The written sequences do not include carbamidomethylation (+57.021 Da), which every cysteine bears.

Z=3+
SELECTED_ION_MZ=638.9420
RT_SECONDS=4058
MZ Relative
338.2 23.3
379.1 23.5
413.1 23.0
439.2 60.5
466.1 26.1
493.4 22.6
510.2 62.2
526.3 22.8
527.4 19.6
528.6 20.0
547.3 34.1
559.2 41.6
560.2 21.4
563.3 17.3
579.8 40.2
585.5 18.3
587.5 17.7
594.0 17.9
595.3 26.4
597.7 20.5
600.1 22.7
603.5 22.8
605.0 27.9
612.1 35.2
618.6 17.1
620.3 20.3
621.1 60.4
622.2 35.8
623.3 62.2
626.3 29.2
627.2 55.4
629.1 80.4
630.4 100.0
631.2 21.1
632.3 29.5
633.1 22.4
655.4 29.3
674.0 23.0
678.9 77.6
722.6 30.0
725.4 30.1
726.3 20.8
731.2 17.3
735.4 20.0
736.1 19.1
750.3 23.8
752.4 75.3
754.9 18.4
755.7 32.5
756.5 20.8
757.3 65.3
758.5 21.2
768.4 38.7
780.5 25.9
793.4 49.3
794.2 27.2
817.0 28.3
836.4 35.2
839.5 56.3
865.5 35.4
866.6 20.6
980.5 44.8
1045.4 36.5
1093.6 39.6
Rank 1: GSDWLGDQDAIQYMCR (99%)
Mods: only the fixed ones; Chemical formula: C80H119N23O28S2; Theoretical neutral mass: 1913.8036 Da; Precursor error: +0.3 ppm; Explained intensity: 23%; Bonds covered: 8 of 15; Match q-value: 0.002; Residues whose order the peaks leave open: G1-W4, G6-D7, D9-A10, M14-R16
Interpreted peaks: 629.1 [y4] | 678.9 [y11 2+] | 757.3 [y5] | 559.2 [b5] | 579.8 [b11 2+] | 1045.4 [b10] | 725.4 [b13 2+] | 466.1 [y3] | 379.1 [y5 2+] | 758.5 [y5 iso1] | 735.4 [y12 2+] | 528.6 [y8 2+] | 731.2 [b7]

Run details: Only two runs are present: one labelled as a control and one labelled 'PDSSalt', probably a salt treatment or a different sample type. Protease: trypsin. Fragmentation method: CID. MS2 resolution: low (0.5 m/z tolerance).